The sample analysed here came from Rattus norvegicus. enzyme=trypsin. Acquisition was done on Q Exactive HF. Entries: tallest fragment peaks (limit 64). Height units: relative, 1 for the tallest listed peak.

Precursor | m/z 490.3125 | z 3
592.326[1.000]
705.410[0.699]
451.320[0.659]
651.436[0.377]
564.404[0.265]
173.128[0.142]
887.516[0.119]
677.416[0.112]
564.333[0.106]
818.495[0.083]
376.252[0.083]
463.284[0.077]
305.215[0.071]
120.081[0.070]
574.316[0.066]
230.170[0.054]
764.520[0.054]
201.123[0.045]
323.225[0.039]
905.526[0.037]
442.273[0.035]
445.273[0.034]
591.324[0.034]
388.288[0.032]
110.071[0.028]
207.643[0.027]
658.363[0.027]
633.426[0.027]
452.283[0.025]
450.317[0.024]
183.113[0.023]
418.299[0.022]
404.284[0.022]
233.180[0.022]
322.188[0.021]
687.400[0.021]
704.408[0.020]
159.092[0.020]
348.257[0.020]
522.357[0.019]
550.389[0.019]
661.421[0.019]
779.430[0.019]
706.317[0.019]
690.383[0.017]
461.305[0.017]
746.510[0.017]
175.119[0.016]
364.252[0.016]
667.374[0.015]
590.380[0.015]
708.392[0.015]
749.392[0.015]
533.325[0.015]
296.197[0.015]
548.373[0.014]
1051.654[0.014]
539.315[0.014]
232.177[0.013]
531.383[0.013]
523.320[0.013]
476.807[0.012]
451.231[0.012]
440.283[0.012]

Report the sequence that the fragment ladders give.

A precursor at m/z 490.3125 with charge 3+ means a neutral mass of 1467.916 Da.

In the y series, reading runs from the C-terminus and begins at water plus a proton (19.018):
y1 451.320: +432.302 = K(+304.21)
y2 564.404: +113.084 = L/I
y3 651.436: +87.032 = S
y4 764.520: +113.084 = L/I
Between the last y ion and the whole peptide (MH+): 704.40 = a gap that this step does not resolve

b fragments, read from the N-terminus, starting with one proton (1.007):
b1 376.252: +375.245 = A with the terminal +304.21
b2 463.284: +87.032 = S
b3 592.326: +129.042 = E
b4 705.410: +113.084 = L/I
b5 818.495: +113.085 = L/I
b6 905.526: +87.031 = S
From the end of the b ladder to the whole peptide (MH+, less water): 545.39 = a gap (could be K(+304.21) + L/I, in either order)

The peptide matched here is [TMTpro]-ASEILSLK[TMTpro]; its mass is calculated as 1467.916 Da. Caveat: nothing in these steps tells L from I.

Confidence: high, 99%
Labelled peaks: 173.128 [int. LS-CO], 183.113 [int. LS-H2O], 201.123 [int. LS], 305.215 [intact tag], 348.257 [a1], 376.252 [b1], 445.273 [b2-H2O], 451.320 [y1], 463.284 [b2], 564.333 [a3], 564.404 [y2], 574.316 [b3-H2O], 592.326 [b3], 633.426 [y3-H2O], 651.436 [y3], 677.416 [a4], 687.400 [b4-H2O], 705.410 [b4], 746.510 [y4-H2O], 764.520 [y4], 818.495 [b5], 887.516 [b6-H2O], 905.526 [b6]